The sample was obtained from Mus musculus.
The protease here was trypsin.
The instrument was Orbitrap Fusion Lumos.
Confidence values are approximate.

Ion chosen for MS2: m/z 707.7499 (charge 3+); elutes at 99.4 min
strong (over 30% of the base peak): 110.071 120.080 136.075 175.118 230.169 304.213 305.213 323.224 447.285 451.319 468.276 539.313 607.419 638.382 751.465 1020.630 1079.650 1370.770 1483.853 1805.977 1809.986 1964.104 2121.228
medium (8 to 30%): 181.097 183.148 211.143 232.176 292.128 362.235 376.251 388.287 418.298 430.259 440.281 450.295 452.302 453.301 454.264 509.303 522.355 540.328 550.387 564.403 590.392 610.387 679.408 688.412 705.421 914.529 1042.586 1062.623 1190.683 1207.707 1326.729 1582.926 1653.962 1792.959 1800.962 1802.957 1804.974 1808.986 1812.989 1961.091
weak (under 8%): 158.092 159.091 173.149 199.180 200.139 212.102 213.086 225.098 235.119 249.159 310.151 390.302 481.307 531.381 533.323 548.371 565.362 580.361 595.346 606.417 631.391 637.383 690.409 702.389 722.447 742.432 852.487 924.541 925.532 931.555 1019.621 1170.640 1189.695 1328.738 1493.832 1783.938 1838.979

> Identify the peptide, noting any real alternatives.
{"[+304.2071]-YAVLYQPLFDK[+304.2071]R": 0.99}

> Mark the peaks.
y1 +R (175.118); y2 +K[+304.2071] (607.419); y2(2+) (304.213); y3 +D (722.447); y6 +PLF (1079.650); y6(2+) (540.328); y7 +Q (1207.707); y8 +Y (1370.770); y9 +L (1483.853); y9(2+) (742.432); y10 +V (1582.926); y11 +A (1653.962); b1 +[+304.2071]-Y (468.276); b2 +A (539.313); b3 +V (638.382); b4 +L (751.465); b5 +Y (914.529); b6 +Q (1042.586); y1-17 (158.092); y2-17 (590.392); y3-17 (705.421); y4-17 (852.487); y6-17 (1062.623); y7-18 (1189.695); y7-17 (1190.683); a1 (440.281); a3 (610.387); precursor (2121.228); internal PL-28 (183.148); internal PL (211.143); internal YQ (292.128); imm. F (120.080); imm. Y (136.075); intact tag (305.213)

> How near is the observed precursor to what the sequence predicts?
Theory gives m/z 707.7499; the error is then 0.0 ppm.

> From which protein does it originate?
Nucleosome assembly protein 1-like 1 (Nap1l1, P28656), residues 106 to 117.

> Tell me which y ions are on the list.
y1, y2, y3, y6, y7, y8, y9, y10 and y11.